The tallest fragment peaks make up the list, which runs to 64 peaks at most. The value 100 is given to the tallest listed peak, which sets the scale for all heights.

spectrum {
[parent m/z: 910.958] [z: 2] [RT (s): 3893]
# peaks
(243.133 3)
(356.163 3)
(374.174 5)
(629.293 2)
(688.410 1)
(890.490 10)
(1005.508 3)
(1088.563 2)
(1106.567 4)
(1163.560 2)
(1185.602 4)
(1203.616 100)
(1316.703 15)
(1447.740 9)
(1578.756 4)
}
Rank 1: ELMMLPTDMALLWTR, probability 0.99
Chemical formula: C81H133N19O22S3
Bonds covered: 8 of 14
Peak annotations:
243.133	b2+
356.163	b3-H2O+
374.174	b3+
629.293	internal PTDMAL
688.410	y5+
890.490	y7+
1005.508	y8+
1088.563	y9-H2O+
1106.567	y9+
1185.602	y10-H2O+
1203.616	y10+
1316.703	y11+
1447.740	y12+

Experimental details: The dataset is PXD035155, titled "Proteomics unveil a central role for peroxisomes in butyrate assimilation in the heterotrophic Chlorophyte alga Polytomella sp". organism=Polytomella sp. SAG 198.80. Conditions of this sample: strain: SAG 198.80; material: cells; medium: HBP medium with butyrate (1 gC/L); time: exponential growth phase. Protein digestion was performed with trypsin. Which instrument? Q Exactive HF.